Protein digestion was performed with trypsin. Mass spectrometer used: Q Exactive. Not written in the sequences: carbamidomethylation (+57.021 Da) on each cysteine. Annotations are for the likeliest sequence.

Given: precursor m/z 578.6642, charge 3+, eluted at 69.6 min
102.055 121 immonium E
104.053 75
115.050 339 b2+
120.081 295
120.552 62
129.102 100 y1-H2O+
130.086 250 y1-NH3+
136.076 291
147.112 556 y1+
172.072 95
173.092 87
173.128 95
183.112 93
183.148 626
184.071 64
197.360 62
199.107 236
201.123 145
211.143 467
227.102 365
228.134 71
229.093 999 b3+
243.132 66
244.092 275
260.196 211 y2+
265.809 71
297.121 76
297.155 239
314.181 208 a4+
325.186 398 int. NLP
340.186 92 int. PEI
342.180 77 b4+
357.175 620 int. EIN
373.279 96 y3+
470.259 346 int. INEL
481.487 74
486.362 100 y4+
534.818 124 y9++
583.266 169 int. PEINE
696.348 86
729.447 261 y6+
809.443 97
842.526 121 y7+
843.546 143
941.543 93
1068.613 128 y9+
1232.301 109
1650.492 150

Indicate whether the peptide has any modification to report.
Negative.

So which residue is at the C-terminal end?
Residue: lysine (K).

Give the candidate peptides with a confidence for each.
1. GGNLPLNPEINELLIK (confidence 0.99)

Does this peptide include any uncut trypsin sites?
The peptide contains none.

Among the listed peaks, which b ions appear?
b2, b3 and b4.

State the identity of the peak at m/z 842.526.
Assignment for m/z 842.526: y7+, i.e. the last 7 residues (INELLIK), charge 1+.

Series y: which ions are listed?
y1, y2, y3, y4, y6, y7 and y9.